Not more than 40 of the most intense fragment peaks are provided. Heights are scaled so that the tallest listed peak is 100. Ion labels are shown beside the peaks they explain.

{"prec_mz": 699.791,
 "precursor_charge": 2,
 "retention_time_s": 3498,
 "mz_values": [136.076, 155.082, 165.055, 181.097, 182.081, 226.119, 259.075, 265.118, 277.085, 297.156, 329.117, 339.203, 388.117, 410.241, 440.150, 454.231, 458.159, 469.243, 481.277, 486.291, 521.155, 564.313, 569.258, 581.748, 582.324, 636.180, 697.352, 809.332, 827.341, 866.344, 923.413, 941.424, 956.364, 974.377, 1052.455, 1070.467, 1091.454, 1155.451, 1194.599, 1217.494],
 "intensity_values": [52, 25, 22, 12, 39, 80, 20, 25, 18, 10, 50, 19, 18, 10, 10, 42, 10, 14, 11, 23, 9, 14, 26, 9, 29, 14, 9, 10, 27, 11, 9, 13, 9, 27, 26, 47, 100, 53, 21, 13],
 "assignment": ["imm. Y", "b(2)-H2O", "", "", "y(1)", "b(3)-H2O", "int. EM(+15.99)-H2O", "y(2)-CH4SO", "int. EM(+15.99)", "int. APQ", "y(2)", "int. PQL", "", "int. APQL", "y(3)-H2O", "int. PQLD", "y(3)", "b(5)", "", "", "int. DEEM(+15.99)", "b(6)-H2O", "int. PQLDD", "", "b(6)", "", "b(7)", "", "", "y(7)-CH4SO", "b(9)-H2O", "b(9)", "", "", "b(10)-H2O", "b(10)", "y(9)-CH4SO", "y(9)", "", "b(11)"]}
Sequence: ATAPQLDDEEM(+15.99)Y
Confidence in the match: almost certain
Formula: C58H87N13O25S; Calculated mass: 1397.5657 Da; Bond coverage: 7 of 11; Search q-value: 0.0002; Taxon: Homo sapiens; Order taken from the database: A1-A3, P4-Q5, D8-E9

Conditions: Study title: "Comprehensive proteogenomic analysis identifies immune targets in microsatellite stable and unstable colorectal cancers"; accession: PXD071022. This one is from Homo sapiens. The sample: material: primary tumor tissue (colon); clinical group: colorectal adenocarcinoma; extract: HLA class I peptides (W6/32 immunoprecipitation). Proteolytic digestion was not part of the sample preparation. Instrument | Orbitrap Ascend.